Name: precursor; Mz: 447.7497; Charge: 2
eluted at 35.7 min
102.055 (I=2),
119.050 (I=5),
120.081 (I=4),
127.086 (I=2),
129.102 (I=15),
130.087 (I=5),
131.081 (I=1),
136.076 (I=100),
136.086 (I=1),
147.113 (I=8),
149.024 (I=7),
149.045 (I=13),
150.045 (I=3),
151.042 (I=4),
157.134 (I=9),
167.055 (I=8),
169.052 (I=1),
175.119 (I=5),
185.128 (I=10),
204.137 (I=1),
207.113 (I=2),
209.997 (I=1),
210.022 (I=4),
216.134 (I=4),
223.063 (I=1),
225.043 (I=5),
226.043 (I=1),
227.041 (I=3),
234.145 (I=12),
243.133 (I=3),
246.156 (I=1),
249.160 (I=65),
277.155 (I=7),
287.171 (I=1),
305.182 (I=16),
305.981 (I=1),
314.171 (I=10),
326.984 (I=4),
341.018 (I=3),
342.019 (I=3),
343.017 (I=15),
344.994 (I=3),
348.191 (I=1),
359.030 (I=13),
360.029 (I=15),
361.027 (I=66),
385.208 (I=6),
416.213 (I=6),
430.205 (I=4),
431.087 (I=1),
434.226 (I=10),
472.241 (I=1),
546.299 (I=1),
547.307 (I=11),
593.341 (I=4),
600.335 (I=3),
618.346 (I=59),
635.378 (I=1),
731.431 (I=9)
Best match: YIALEASK
How sure: 99%
Mods: none
Formula: C41H67N9O13
Precursor error: -1.1 ppm
Marked peaks: 147.113 y1, 234.145 y2, 305.182 y3, 434.226 y4, 547.307 y5, 618.346 y6, 731.431 y7, 277.155 b2, 348.191 b3, 129.102 y1-H2O, 130.087 y1-NH3, 216.134 y2-H2O, 287.171 y3-H2O, 416.213 y4-H2O, 600.335 y6-H2O, 249.160 a2, 157.134 internal-IA-CO, 185.128 internal-IA, 243.133 internal-LE, 314.171 internal-ALE, 385.208 internal-ALEA, 102.055 E immonium, 136.076 Y immonium

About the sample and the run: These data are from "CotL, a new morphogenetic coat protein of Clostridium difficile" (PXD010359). This one is from Clostridioides difficile 630. Conditions of this sample: strain: 630; material: spores; extract: total spore proteins, urea 8 M. The proteins were cleaved with trypsin. Instrument = Q Exactive HF; fragmentation = HCD.